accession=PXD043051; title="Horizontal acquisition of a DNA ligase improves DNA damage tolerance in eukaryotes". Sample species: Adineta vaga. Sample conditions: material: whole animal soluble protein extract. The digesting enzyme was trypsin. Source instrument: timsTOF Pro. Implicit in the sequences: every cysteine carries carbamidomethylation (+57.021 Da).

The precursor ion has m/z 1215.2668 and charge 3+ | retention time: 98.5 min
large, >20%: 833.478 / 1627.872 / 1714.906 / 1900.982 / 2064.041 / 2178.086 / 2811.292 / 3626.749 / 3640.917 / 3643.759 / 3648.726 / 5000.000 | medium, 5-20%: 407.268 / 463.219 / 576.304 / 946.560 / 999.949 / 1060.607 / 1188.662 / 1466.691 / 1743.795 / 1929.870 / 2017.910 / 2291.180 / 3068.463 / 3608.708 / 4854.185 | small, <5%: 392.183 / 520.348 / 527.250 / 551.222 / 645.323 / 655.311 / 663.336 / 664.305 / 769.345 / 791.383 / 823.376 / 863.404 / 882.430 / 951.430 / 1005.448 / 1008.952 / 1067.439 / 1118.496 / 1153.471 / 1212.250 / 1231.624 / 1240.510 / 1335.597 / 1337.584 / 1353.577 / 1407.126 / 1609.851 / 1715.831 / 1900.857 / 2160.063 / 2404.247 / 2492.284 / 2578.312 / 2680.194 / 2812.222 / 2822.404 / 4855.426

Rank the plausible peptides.
YDLAISCDQSSIINYWSPNDLQNLPSEILFK, probability 99%

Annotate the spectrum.
392.183 = b3, 407.268 = y3, 463.219 = b4, 520.348 = y4, 551.222 = int. NYWS, 576.304 = b5, 645.323 = b6-H2O, 663.336 = b6, 823.376 = b7, 833.478 = y7, 946.560 = y8, 1060.607 = y9, 1153.471 = b10, 1188.662 = y10, 1240.510 = b11, 1335.597 = b12-H2O, 1466.691 = b13, 1609.851 = y14-H2O, 1627.872 = y14, 1714.906 = y15, 1743.795 = b15, 1900.982 = y16, 1929.870 = b16, 2064.041 = y17, 2160.063 = y18-H2O, 2178.086 = y18, 2291.180 = y19, 2404.247 = y20, 2578.312 = y22, 2680.194 = b23-H2O, 2811.292 = b24, 3068.463 = y26, 3643.759 = precursor

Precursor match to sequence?
The theoretical value, m/z 1215.2590, yields a relative error of +6.4 ppm.

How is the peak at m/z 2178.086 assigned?
That peak, m/z 2178.086, is y18: the last 18 residues (NYWSPNDLQNLPSEILFK), charge 1+.

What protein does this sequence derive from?
peptidylprolyl isomerase (XAT740_LOCUS48120, A0A816B080, Adineta ricciae), residues 278 to 308.

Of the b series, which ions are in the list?
b3, b4, b5, b6, b7, b10, b11, b13, b15, b16 and b24.